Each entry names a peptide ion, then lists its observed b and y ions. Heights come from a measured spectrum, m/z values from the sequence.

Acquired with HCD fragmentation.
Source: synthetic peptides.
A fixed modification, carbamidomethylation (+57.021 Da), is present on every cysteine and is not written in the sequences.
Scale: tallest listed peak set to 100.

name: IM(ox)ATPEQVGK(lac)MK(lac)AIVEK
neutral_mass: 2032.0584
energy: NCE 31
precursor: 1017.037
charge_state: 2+
x: [147.113, 261.127, 276.155, 332.164, 375.224, 433.212, 488.308, 559.345, 574.323, 659.307, 687.887, 737.868, 759.461, 773.386, 787.365, 800.934, 851.458, 886.434, 890.502, 943.455, 1090.618, 1143.571, 1147.639, 1246.708, 1274.612, 1374.766, 1474.728, 1503.809, 1545.765, 1600.861, 1658.849, 1701.909, 1757.918, 1772.946]
intensity: [21, 86, 36, 65, 35, 56, 7, 17, 10, 12, 1, 1, 15, 24, 2, 45, 5, 11, 16, 1, 4, 3, 32, 23, 5, 14, 5, 1, 1, 100, 2, 5, 1, 11]
assignment: ["y1", "b2", "y2", "b3", "y3", "b4", "y4", "y5", "y9++", "b6", "y11++", "b12++", "y6", "b13++", "b7", "y13++", "y14++", "b8", "y7", "b9", "y8", "b10", "y9", "y10", "b11", "y11", "b12", "y12", "b13", "y13", "b14", "y14", "b15", "y15"]

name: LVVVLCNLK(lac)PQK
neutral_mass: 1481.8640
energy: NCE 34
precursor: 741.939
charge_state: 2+
x: [147.113, 213.160, 275.171, 312.228, 372.224, 411.297, 524.381, 572.340, 684.411, 685.424, 799.467]
intensity: [12, 81, 6, 43, 100, 8, 3, 18, 1, 5, 9]
assignment: ["y1", "b2", "y2", "b3", "y3", "b4", "b5", "y4", "b6", "y5", "y6"]

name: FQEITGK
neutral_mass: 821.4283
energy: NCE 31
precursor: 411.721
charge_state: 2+
x: [147.113, 204.134, 276.134, 305.182, 338.187, 405.177, 418.266, 518.261, 547.309, 619.309, 675.367, 676.330]
intensity: [27, 35, 37, 61, 6, 13, 18, 3, 100, 1, 44, 2]
assignment: ["y1", "y2", "b2", "y3", "y6++", "b3", "y4", "b4", "y5", "b5", "y6", "b6"]

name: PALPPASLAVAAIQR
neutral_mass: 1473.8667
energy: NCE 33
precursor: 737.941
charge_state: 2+
x: [169.097, 175.119, 282.181, 303.178, 379.234, 558.336, 597.354, 728.441, 747.440, 818.477, 841.525, 1096.647, 1193.700]
intensity: [40, 100, 20, 57, 10, 13, 98, 11, 20, 14, 12, 45, 45]
assignment: ["b2", "y1", "b3", "y2", "b4", "y5", "y12++", "y7", "b8", "b9", "y8", "y11", "y12"]

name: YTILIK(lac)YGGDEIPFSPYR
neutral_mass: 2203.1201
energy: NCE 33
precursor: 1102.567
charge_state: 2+
x: [175.119, 265.118, 338.182, 378.202, 435.235, 491.286, 522.267, 604.370, 669.336, 766.388, 768.403, 804.487, 879.472, 1008.515, 1123.542, 1180.563, 1237.585, 1400.648, 1600.764, 1713.848, 1826.932]
intensity: [14, 17, 3, 31, 23, 27, 12, 6, 3, 100, 7, 4, 20, 27, 7, 19, 83, 83, 58, 24, 5]
assignment: ["y1", "b2", "y2", "b3", "y3", "b4", "y4", "b5", "y5", "y6", "b13++", "b6", "y7", "y8", "y9", "y10", "y11", "y12", "y13", "y14", "y15"]

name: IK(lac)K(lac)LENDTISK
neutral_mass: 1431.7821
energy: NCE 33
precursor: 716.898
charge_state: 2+
x: [147.113, 234.145, 314.207, 347.229, 448.277, 514.324, 563.304, 627.408, 660.356, 677.346, 756.450, 806.389, 919.473, 1119.589, 1319.705]
intensity: [23, 35, 76, 50, 20, 43, 8, 6, 26, 19, 3, 50, 87, 100, 11]
assignment: ["y1", "y2", "b2", "y3", "y4", "b3", "y5", "b4", "y10++", "y6", "b5", "y7", "y8", "y9", "y10"]

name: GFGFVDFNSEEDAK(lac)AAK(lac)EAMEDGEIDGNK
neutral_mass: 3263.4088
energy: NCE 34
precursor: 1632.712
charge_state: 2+
x: [147.113, 205.097, 261.156, 262.119, 318.177, 409.187, 433.204, 546.288, 623.282, 675.331, 732.352, 770.351, 847.379, 976.422, 1107.462, 1178.499, 1307.542, 1507.658, 1578.695, 1649.732]
intensity: [13, 30, 23, 54, 100, 23, 88, 56, 16, 16, 92, 16, 58, 50, 42, 73, 33, 33, 24, 22]
assignment: ["y1", "b2", "y2", "b3", "y3", "b4", "y4", "y5", "b6", "y6", "y7", "b7", "y8", "y9", "y10", "y11", "y12", "y13", "y14", "y15"]

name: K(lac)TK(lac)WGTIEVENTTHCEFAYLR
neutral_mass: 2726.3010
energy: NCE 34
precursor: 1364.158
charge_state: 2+
x: [175.119, 288.203, 302.171, 451.266, 502.287, 522.303, 669.372, 688.366, 745.388, 798.414]
intensity: [50, 21, 49, 34, 100, 32, 36, 21, 13, 21]
assignment: ["y1", "y2", "b2", "y3", "b3", "y4", "y5", "b4", "b5", "y6"]

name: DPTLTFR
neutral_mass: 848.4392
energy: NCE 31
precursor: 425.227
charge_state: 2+
x: [175.119, 213.087, 268.663, 314.135, 322.187, 367.713, 423.235, 427.219, 528.266, 536.319, 637.367, 675.335, 734.420]
intensity: [32, 26, 1, 23, 30, 26, 88, 1, 2, 69, 100, 1, 7]
assignment: ["y1", "b2", "y4++", "b3", "y2", "y6++", "y3", "b4", "b5", "y4", "y5", "b6", "y6"]

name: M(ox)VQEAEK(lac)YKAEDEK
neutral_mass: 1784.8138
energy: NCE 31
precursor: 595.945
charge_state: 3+
x: [147.113, 247.111, 276.155, 296.135, 360.182, 375.170, 391.182, 452.708, 504.212, 520.225, 534.239, 541.772, 591.262, 598.287, 606.293, 641.812, 698.327, 706.333, 719.357, 770.362, 819.896, 882.420, 1067.471, 1082.536, 1211.579, 1282.616]
intensity: [100, 23, 75, 5, 6, 18, 19, 3, 8, 6, 3, 8, 25, 5, 8, 20, 1, 11, 12, 20, 25, 30, 2, 9, 1, 5]
assignment: ["y1", "b2", "y2", "y5++", "y6++", "b3", "y3", "b7++", "b4", "y4", "b8++", "y8++", "y5", "b9++", "y9++", "y10++", "b11++", "y11++", "y6", "y12++", "y13++", "y7", "b8", "y8", "y9", "y10"]

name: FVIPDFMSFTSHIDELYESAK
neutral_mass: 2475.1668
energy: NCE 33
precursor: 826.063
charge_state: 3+
x: [147.113, 218.150, 247.144, 305.182, 360.228, 434.225, 597.288, 710.372, 761.874, 813.886, 839.415, 879.406, 952.940, 954.441, 1010.454, 1058.980, 1067.526, 1115.522, 1204.584, 1291.616, 1392.664, 1626.765]
intensity: [34, 10, 89, 23, 5, 6, 12, 6, 100, 10, 8, 10, 17, 19, 11, 37, 19, 8, 13, 25, 15, 8]
assignment: ["y1", "y2", "b2", "y3", "b3", "y4", "y5", "y6", "b13++", "y14++", "y7", "y15++", "y16++", "y8", "y17++", "y18++", "y9", "y19++", "y10", "y11", "y12", "y14"]

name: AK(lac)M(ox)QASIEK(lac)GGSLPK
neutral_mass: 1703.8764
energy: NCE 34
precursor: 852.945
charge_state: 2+
x: [147.113, 244.166, 272.160, 357.250, 419.196, 444.282, 501.303, 547.254, 558.325, 618.292, 731.366, 758.441, 887.483, 1000.567, 1087.599, 1158.636, 1286.695, 1433.730]
intensity: [24, 86, 100, 11, 19, 5, 11, 17, 43, 16, 3, 30, 45, 31, 84, 51, 32, 20]
assignment: ["y1", "y2", "b2", "y3", "b3", "y4", "y5", "b4", "y6", "b5", "b13++", "y7", "y8", "y9", "y10", "y11", "y12", "y13"]

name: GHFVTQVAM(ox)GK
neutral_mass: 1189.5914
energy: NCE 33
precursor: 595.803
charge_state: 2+
x: [147.113, 195.088, 204.134, 342.156, 351.170, 420.722, 422.207, 441.224, 521.275, 542.272, 649.334, 670.331, 750.381, 769.399, 840.436, 849.450, 996.518]
intensity: [6, 100, 11, 49, 10, 2, 19, 8, 7, 2, 4, 5, 20, 5, 4, 16, 27]
assignment: ["y1", "b2", "y2", "b3", "y3", "b8++", "y4", "b4", "y5", "b5", "y6", "b6", "y7", "b7", "b8", "y8", "y9"]

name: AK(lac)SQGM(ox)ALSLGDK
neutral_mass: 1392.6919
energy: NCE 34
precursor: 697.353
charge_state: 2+
x: [147.113, 262.140, 272.160, 319.161, 359.193, 432.245, 454.231, 519.277, 632.361, 661.835, 703.398, 850.434, 907.455, 1035.514, 1122.546]
intensity: [36, 8, 96, 40, 30, 33, 5, 60, 26, 5, 22, 7, 47, 17, 100]
assignment: ["y1", "y2", "b2", "y3", "b3", "y4", "y9++", "y5", "y6", "y12++", "y7", "y8", "y9", "y10", "y11"]